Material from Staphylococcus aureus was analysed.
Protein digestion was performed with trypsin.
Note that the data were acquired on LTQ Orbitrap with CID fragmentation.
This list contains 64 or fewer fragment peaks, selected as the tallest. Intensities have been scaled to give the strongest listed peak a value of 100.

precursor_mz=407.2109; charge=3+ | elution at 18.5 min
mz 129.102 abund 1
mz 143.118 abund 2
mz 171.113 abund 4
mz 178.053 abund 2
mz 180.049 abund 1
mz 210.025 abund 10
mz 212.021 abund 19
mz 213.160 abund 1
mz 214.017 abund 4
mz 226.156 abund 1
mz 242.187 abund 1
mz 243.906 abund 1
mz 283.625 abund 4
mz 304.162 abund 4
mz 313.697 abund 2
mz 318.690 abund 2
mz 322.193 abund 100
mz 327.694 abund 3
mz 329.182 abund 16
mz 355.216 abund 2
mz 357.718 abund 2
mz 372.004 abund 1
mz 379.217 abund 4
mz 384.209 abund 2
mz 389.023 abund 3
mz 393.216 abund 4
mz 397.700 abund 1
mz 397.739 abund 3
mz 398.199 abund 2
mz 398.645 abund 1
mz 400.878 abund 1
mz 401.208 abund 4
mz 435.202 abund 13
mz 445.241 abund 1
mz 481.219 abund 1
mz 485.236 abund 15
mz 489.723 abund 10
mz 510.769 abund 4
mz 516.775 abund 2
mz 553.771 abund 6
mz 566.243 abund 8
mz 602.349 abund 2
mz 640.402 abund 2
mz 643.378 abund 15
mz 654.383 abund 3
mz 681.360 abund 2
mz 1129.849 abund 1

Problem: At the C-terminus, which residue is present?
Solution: It is arginine (R).

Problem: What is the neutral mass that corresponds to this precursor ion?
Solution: 1218.611 Da, obtained as 3 × (m/z − 1.00728).

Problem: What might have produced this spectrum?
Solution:
1. IKPVSEMMER (very strong)

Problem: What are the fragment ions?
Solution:
242.187 b2
283.625 y4++
304.162 y2
318.690 b6-H2O++
327.694 b6++
384.209 b7-H2O++
393.216 b7++
401.208 precursor-H2O+++
435.202 y3
489.723 y8++
553.771 y9++
566.243 y4
654.383 b6